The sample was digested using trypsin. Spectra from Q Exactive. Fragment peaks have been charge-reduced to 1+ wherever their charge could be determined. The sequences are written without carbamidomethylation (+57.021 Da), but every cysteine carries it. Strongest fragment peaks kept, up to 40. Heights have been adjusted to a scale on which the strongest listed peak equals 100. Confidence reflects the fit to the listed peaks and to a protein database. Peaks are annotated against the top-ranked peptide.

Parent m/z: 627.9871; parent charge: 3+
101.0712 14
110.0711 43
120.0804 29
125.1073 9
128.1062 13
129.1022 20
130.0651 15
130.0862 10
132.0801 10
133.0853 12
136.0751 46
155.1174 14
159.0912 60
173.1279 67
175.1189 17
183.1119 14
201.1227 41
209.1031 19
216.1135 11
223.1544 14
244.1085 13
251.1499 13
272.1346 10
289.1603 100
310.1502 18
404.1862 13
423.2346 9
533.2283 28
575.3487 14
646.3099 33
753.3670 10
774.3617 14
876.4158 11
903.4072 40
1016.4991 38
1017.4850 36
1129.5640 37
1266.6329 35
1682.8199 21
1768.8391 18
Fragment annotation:
175.12	y_1 +R
289.16	y_2 +N
404.19	y_3 +D
533.23	y_4 +E
646.31	y_5 +L
774.36	y_6 +Q
903.41	y_7 +E
1016.50	y_8 +L
1129.56	y_9 +I
1266.63	y_10 +H
1768.84	y_15
201.12	b_2 +LS
753.37	b_7
272.13	y_2-NH3
876.42	y_15-NH3^2
183.11	b_2-H2O
173.13	a_2
209.10	int(AH)
216.11	int(GW-CO)
223.15	int(HI-CO)
244.11	int(GW)
251.15	int(HI)
310.15	int(TAH)
423.23	int(TAHI)
101.07	Q immonium
110.07	H immonium
159.09	W immonium
Sequence: LSGWTAHILEQLEDNR
Posterior probability: 99%
Modified residues: none; Calculated mass: 1880.9381 Da; Matched intensity: 75%; Bond coverage: 12 of 15; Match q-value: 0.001; Measured neutral mass: 1880.939 Da; Residues whose order the peaks leave open: G3-A6